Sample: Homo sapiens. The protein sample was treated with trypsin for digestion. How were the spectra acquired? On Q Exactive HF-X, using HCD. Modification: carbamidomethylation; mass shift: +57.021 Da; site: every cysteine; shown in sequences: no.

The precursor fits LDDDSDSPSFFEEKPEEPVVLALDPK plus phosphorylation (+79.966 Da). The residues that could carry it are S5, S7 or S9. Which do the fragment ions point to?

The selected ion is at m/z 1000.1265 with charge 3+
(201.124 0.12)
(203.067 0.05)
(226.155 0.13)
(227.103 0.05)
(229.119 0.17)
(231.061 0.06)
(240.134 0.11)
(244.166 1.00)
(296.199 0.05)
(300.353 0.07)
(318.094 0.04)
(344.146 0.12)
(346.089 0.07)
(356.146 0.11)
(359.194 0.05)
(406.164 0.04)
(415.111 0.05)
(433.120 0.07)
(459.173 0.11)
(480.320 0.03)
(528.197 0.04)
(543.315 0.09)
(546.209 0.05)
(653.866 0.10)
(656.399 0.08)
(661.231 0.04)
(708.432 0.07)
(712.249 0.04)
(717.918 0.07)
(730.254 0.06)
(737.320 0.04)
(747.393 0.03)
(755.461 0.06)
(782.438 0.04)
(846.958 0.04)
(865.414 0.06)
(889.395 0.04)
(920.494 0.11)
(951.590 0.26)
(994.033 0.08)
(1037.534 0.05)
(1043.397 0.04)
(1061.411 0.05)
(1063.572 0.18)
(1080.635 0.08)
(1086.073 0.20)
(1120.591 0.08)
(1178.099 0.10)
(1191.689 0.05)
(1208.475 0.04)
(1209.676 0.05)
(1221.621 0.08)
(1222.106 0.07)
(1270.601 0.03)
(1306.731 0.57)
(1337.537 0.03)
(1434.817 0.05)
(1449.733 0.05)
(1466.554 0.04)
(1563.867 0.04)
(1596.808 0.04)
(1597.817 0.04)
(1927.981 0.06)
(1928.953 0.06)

Assigned site S7: LDDDSDS[Phospho]PSFFEEKPEEPVVLALDPK. Modification at S7 explains b5 at 546.209 and b6 at 661.231; modification at S5 does not. The evidence from y18(2+) at 1037.534 and y19(2+) at 1086.073 fits S7 and not S9.

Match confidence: secure, 99%
Fragment ions: 244.17 y2 | 1306.73 y12 | 951.59 y9 | 1086.07 y19(2+) | 229.12 b2 | 226.16 y2-H2O | 344.15 b3 | 201.12 a2 | 459.17 b4 | 356.15 int(PEE) | 920.49 y16(2+) | 1178.10 y21-H3PO4(2+) | 653.87 y12(2+) | 543.32 y5 | 1120.59 y20-H3PO4(2+) | 1080.64 y10 | 656.40 y6 | 994.03 y17(2+) | 1221.62 y22-H3PO4(2+) | 433.12 int(DDDS) | 346.09 int(DDD) | 717.92 y13(2+) | 730.25 b7-H3PO4 | 231.06 int(DD) | 755.46 y7 | 546.21 b5 | 359.19 y3 | 1434.82 y13 | 227.10 int(PE) | 1037.53 y18(2+) | 1061.41 b10-H3PO4 | 1209.68 y11 | 203.07 int(DS) | 296.20 int(PVV) | 661.23 b6 | 318.09 int(DDS) | 1563.87 y14 | 1208.48 b11-H3PO4 | 406.16 int(FEE) | 1466.55 b13-H3PO4 | 737.32 int(PSFFEE) | 846.96 y15(2+) | 528.20 b5-H2O | 782.44 y14(2+) | 480.32 int(PVVLA) | 1270.60 y22(2+)